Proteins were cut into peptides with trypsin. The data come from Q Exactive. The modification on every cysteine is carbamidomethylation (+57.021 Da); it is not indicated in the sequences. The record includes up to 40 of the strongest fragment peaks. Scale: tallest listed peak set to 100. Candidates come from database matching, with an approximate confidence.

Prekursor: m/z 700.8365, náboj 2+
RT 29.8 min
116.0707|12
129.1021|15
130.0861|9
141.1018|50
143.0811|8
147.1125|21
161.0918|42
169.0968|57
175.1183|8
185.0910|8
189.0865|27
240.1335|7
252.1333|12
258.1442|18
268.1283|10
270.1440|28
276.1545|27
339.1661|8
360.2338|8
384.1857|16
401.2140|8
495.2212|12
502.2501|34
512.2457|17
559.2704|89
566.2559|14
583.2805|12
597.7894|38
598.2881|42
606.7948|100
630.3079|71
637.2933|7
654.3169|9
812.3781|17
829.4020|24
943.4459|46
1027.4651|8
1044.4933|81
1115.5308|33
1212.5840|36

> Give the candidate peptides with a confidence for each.
#1 TSPATNQAAGPEEK | confident

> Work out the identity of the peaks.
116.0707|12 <n/a>
129.1021|15 <y1-H2O>
130.0861|9 <y1-NH3>
141.1018|50 <int(PA-CO)>
143.0811|8 <int(AA)>
147.1125|21 <y1>
161.0918|42 <a2>
169.0968|57 <int(PA)>
175.1183|8 <n/a>
185.0910|8 <int(SP)>
189.0865|27 <b2>
240.1335|7 <n/a>
252.1333|12 <int(PAT-H2O)>
258.1442|18 <a3>
268.1283|10 <b3-H2O>
270.1440|28 <int(PAT)>
276.1545|27 <y2>
339.1661|8 <b4-H2O>
360.2338|8 <n/a>
384.1857|16 <int(PATN)>
401.2140|8 <n/a>
495.2212|12 <n/a>
502.2501|34 <y4>
512.2457|17 <int(PATNQ)>
559.2704|89 <y5>
566.2559|14 <n/a>
583.2805|12 <int(PATNQA)>
597.7894|38 <y12-H2O++>
598.2881|42 <y12-H2O++ iso1>
606.7948|100 <y12++>
630.3079|71 <y6>
637.2933|7 <n/a>
654.3169|9 <n/a>
812.3781|17 <y8-NH3>
829.4020|24 <y8>
943.4459|46 <y9>
1027.4651|8 <y10-NH3>
1044.4933|81 <y10>
1115.5308|33 <y11>
1212.5840|36 <y12>

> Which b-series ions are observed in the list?
b2.

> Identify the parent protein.
Purkinje cell protein 4-like protein 1 (PCP4L1, H9FYP4, Macaca mulatta), residues 8 to 21.